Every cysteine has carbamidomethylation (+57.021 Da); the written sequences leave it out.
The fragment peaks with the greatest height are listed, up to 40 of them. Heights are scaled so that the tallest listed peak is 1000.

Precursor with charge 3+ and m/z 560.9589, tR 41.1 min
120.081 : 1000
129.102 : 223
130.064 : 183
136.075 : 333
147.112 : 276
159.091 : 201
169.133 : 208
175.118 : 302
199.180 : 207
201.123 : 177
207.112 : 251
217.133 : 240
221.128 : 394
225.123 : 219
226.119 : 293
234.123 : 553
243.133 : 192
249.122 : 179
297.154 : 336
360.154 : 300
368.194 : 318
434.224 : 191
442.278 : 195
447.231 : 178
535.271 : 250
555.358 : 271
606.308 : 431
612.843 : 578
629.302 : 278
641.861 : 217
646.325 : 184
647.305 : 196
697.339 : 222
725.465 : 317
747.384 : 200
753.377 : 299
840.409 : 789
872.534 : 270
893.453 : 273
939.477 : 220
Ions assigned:
* 120.08 = imm(F)
* 129.10 = y1-H2O
* 147.11 = y1
* 234.12 = a2
* 297.15 = internal-PQA
* 368.19 = internal-PQAA
* 434.22 = y4
* 535.27 = y5
* 606.31 = y6
* 629.30 = b6
* 753.38 = y7
* 840.41 = y8
* 939.48 = y9
Proposed peptides:
- NFPQAALVSFATTGEK (secure, 99%)
PTMs: none | Formula: C76H117N19O24 | Theoretical neutral mass: 1679.8519 Da | Error: +1.8 ppm | Intensity explained: 43% | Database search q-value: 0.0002 | Measured neutral mass: 1679.855 Da

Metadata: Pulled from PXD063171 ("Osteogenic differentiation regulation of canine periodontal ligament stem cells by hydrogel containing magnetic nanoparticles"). The sample under study is from Canis lupus lupus. Sample details: material: periodontal ligament stem cells. Digest: trypsin. The mass spectrometer was Q Exactive.